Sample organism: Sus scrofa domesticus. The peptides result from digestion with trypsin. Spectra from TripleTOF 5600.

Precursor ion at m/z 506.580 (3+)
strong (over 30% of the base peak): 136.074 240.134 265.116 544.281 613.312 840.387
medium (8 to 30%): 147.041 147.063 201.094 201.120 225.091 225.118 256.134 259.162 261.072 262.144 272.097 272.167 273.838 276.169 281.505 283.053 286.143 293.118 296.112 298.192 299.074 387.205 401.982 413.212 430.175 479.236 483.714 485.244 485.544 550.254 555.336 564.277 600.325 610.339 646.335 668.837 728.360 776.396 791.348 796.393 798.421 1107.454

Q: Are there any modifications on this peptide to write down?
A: Yes, list oxidation on M9.

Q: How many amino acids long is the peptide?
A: The peptide has 11 residues.

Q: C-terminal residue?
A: R, that is, arginine.

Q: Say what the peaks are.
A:
  136.074 Y immonium
  265.116 a_2
  293.118 b_2
  413.212 b_6 2+
  550.254 b_4
  564.277 y_4
  613.312 y_9 2+
  668.837 y_10-H2O 2+
  776.396 y_6-CH4SO
  840.387 y_6

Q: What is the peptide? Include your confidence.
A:
1. YEKEKFEEM[Oxidation]IR [highly likely]

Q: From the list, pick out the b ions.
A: b2, b4 and b6.

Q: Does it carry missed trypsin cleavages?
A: Missed sites: 2, after K3 and K5.

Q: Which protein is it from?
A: T-complex protein 1 subunit epsilon (A0A8D1CTH2), residues 305 to 315; the same sequence is also encoded elsewhere (other genes: 12).